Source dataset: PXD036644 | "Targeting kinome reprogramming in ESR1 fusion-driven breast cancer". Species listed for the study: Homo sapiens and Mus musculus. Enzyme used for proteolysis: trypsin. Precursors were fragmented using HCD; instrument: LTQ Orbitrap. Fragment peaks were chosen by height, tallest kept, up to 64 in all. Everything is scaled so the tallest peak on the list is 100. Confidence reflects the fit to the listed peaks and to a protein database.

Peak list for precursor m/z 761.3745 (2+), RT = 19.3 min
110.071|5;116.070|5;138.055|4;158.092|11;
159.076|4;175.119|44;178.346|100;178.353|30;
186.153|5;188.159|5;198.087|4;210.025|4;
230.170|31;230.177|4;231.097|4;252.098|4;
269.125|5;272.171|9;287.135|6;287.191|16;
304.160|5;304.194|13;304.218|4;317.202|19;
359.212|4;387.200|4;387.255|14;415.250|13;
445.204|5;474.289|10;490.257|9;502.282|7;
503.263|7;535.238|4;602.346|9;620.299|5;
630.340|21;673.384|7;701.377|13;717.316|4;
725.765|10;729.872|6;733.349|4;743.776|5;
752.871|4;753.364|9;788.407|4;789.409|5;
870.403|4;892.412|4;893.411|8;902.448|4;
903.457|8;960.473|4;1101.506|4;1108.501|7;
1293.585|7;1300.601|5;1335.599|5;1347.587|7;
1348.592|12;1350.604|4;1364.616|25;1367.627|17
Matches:
#1 [+229.1629]-GQSQASNGTGTER, 99%
PTMs: a TMT 6/10/11-plex tag on the N-terminus; Chemical formula: C56[13C]4H101N20[15N]O25; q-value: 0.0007; Source protein: GRAM domain-containing protein 4 (Gramd4, Q8CB44); Residues: 200-212; Protein's organism: Mus musculus; Stretches of unproven order: G8-T11
Peak identities:
- y1, 175.119
- y2, 304.160
- y6, 620.299
- y9, 892.412
- b1, 287.191
- b2, 415.250
- b3, 502.282
- b4, 630.340
- b5, 701.377
- b6, 788.407
- b7, 902.448
- y1-NH3, 158.092
- y2-NH3, 287.135
- y3-H2O, 387.200
- y4-NH3, 445.204
- y7-NH3, 717.316
- a2, 387.255
- a3, 474.289
- a4, 602.346
- a5, 673.384
- intact tag, 230.170